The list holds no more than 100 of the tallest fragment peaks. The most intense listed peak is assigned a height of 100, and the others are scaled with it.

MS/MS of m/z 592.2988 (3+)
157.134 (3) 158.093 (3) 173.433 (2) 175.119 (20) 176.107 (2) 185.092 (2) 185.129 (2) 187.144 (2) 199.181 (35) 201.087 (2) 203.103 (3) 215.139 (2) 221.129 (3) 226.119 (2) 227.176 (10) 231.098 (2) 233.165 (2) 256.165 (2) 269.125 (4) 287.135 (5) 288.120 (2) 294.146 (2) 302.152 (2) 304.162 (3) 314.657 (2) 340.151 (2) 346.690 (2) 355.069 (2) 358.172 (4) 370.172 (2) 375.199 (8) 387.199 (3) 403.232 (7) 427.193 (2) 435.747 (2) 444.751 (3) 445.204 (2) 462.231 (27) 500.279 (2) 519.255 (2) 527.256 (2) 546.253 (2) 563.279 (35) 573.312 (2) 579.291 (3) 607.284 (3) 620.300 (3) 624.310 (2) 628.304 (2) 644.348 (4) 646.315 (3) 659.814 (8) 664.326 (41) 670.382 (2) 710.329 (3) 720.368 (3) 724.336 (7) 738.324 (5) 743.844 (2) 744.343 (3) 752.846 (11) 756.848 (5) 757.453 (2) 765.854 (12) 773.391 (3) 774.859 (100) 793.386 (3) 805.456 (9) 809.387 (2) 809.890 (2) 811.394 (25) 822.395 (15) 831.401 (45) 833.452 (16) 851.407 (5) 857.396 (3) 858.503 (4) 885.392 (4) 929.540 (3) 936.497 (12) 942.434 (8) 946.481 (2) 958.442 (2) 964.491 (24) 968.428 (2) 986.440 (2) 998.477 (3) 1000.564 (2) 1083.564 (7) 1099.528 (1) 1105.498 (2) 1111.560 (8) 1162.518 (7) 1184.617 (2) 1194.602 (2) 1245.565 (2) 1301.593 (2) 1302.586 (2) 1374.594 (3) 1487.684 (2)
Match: ILTERGYMFTTSAER
Estimated confidence: almost certain
Modified residues: none; Theoretical neutral mass: 1773.8720 Da; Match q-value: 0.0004; Stretches of unproven order: none
Fragment ions: y1-NH3 158.09; y1 175.12; int. TT-H2O 185.09; int. LT-CO 187.14; a2 199.18; int. AE 201.09; int. TT 203.10; int. LT 215.14; b2 227.18; int. TE 231.10; y2-NH3 287.14; int. SAE 288.12; y2 304.16; y3-NH3 358.17; y3 375.20; int. TER 387.20; y4-NH3 445.20; y4 462.23; int. LTER 500.28; y5-NH3 546.25; y5 563.28; y6-H2O 646.32; y11²⁺ 659.81; y6 664.33; b6 670.38; y12²⁺ 724.34; y13-H2O²⁺ 765.85; y13²⁺ 774.86; y7-H2O 793.39; a7 805.46; y7 811.39; y14-H2O²⁺ 822.40; y14²⁺ 831.40; b7 833.45; a8 936.50; y8 942.43; b8-H2O 946.48; b8 964.49; a9 1083.56; y9 1105.50; b9 1111.56; y10 1162.52; b10-H2O 1194.60; y11-NH3 1301.59; y11-NH3+i 1302.59

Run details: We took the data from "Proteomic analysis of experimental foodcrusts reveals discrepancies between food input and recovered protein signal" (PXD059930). The protease used was trypsin. Data were collected with HCD fragmentation on Orbitrap Fusion.